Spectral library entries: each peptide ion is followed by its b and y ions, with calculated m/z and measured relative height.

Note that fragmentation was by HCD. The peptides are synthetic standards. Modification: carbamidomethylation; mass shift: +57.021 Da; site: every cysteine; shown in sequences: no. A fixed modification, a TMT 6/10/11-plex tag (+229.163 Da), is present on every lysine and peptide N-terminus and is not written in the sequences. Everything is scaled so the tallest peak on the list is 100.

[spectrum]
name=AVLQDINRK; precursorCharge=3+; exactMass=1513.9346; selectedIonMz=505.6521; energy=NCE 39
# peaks
266.692,5 (y2 2+)
301.207,68 (b1)
323.714,5 (y3 2+)
376.276,51 (y1)
380.256,70 (y4 2+)
400.276,100 (b2)
437.769,4 (y5 2+)
501.798,4 (y6 2+)
513.360,61 (b3)
532.377,2 (y2)
558.340,9 (y7 2+)
570.340,5 (b8 2+)
607.875,11 (y8 2+)
641.418,18 (b4)
646.420,3 (y3)
756.445,87 (b5)
759.504,6 (y4)
869.529,4 (b6)
874.531,5 (y5)
983.572,6 (b7)
1002.589,17 (y6)
1115.673,7 (y7)
1214.742,2 (y8)

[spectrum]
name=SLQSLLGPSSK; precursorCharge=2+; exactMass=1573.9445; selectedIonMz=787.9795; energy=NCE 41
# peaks
317.202,78 (b1)
376.276,33 (y1)
430.286,49 (b2)
463.308,28 (y2)
550.340,8 (y3)
558.345,74 (b3)
645.377,100 (b4)
647.393,53 (y4)
704.414,91 (y5)
758.461,55 (b5)
817.498,35 (y6)
871.545,25 (b6)
928.567,15 (b7)
930.582,9 (y7)
1017.614,12 (y8)
1112.651,1 (b9)
1145.673,3 (y9)
1258.757,2 (y10)

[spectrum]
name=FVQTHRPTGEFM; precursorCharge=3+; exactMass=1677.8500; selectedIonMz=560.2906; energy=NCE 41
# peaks
150.058,98 (y1)
297.127,25 (y2)
377.239,53 (b1)
476.307,41 (b2)
499.790,35 (b6 2+)
598.841,8 (b8 2+)
604.366,31 (b3)
627.351,30 (b9 2+)
691.873,100 (b10 2+)
705.413,16 (b4)
842.472,11 (b5)

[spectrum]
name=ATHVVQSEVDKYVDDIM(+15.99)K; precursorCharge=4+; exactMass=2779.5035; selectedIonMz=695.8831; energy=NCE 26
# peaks
319.695,71 (b4 2+)
369.229,57 (b5 2+)
433.258,57 (b6 2+)
523.311,43 (y2)
539.314,29 (b3)
541.296,43 (b8 2+)
551.651,57 (b11 3+)
606.005,29 (b12 3+)
638.382,29 (b4)
639.028,43 (b13 3+)
677.370,43 (b14 3+)
715.712,71 (b15 3+)
737.451,14 (b5)
753.407,29 (b16 3+)
800.936,57 (y9 2+)
850.471,57 (y10 2+)
866.449,29 (y5)
914.992,29 (y11 2+)
958.508,100 (y12 2+)
1022.537,86 (y13 2+)

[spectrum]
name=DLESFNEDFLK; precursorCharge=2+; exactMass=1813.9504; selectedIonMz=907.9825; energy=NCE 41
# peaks
345.197,100 (b1)
376.276,93 (y1)
458.281,31 (b2)
489.360,20 (y2)
587.324,43 (b3)
636.428,30 (y3)
674.356,29 (b4)
751.455,10 (y4)
821.424,10 (b5)
935.467,11 (b6)
994.541,4 (y6)
1064.510,7 (b7)
1141.609,2 (y7)
1179.537,27 (b8)
1326.605,4 (b9)

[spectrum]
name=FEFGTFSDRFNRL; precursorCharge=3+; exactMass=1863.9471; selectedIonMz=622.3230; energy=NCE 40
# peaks
132.102,4 (y1)
288.203,4 (y2)
353.211,25 (y5 2+)
377.239,34 (b1)
402.246,10 (y3)
506.281,100 (b2)
549.314,19 (y4)
653.350,30 (b3)
658.827,6 (b9 2+)
680.344,12 (y11 2+)
705.415,5 (y5)
710.371,57 (b4)
732.361,3 (b10 2+)
789.383,18 (b11 2+)
811.419,35 (b5)
958.487,4 (b6)
1160.546,7 (b8)

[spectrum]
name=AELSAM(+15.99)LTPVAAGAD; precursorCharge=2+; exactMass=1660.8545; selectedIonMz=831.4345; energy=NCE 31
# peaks
134.045,4 (y1)
205.082,8 (y2)
262.103,10 (y3)
301.207,2 (b1)
333.140,11 (y4)
404.178,16 (y5)
430.250,4 (b2)
543.334,7 (b3)
600.299,32 (y7)
630.366,13 (b4)
701.403,20 (b5)
848.439,37 (b6)
961.523,32 (b7)
1062.570,100 (b8)
1159.623,1 (b9)
1258.691,11 (b10)
1329.729,5 (b11)
1400.766,2 (b12)

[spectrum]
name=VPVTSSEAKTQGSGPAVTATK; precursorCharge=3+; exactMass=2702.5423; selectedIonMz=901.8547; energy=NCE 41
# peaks
329.239,100 (b1)
376.276,33 (y1)
426.291,5 (b2)
477.323,24 (y2)
525.360,9 (b3)
548.361,23 (y3)
626.407,3 (b4)
649.408,33 (y4)
679.408,4 (b9 2+)
748.477,11 (y5)
793.961,4 (b11 2+)
819.514,3 (y6)
852.506,4 (y13 2+)
888.025,4 (y14 2+)
894.499,3 (b14 2+)
916.567,10 (y7)
929.514,6 (b7)
952.546,2 (y15 2+)
973.588,11 (y8)
978.544,3 (b16 2+)
1000.551,3 (b8)
1039.578,4 (y17 2+)
1060.620,4 (y9)
1090.102,4 (y18 2+)
1117.641,11 (y10)
1188.163,10 (y20 2+)
1245.700,3 (y11)
1346.748,6 (y12)

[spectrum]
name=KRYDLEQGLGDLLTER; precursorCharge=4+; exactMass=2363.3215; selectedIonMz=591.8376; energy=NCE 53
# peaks
175.119,100 (y1)
248.515,4 (b2 3+)
294.218,12 (b1 2+)
302.869,2 (b3 3+)
304.162,14 (y2)
341.211,72 (b4 3+)
372.268,8 (b2 2+)
378.906,3 (b5 3+)
405.209,43 (y3)
421.920,10 (b6 3+)
453.800,7 (b3 2+)
464.606,3 (b7 3+)
483.614,3 (b8 3+)
511.313,96 (b4 2+)
518.293,37 (y4)
567.855,9 (b5 2+)
631.377,36 (y5)
632.377,41 (b6 2+)
696.406,8 (b7 2+)
724.917,4 (b8 2+)
746.404,6 (y6)
803.426,17 (y7)
867.483,6 (b11 2+)
1263.746,3 (b6)